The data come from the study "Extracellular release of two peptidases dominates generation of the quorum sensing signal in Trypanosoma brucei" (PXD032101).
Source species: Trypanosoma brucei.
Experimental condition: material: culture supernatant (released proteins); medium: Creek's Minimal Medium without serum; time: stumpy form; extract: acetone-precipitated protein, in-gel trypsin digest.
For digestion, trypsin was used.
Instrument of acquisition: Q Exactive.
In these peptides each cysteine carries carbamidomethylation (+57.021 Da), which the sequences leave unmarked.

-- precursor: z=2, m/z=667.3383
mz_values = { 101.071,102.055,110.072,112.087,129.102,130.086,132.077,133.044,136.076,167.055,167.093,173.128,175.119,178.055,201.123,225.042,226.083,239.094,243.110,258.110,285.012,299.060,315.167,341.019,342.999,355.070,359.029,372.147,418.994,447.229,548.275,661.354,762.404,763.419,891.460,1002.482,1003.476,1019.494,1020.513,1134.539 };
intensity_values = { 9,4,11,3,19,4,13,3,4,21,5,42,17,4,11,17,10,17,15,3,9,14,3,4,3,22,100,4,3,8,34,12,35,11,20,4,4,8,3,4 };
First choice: SLNQETITSNAR
Probability correct: 0.99
Modifications: none
Intensity explained: 40%
Bonds covered: 8 of 11
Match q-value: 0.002
Species: Trypanosoma brucei
Peak labels:
  175.119 y1 +R
  447.229 y4 +SNA
  548.275 y5 +T
  661.354 y6 +I
  762.404 y7 +T
  891.460 y8 +E
  1019.494 y9 +Q
  201.123 b2 +SL
  315.167 b3 +N
  1002.482 y9-NH3
  173.128 a2
  372.147 internal NQE
  101.071 Imm-Q
  102.055 Imm-E
  112.087 Imm-R-NH3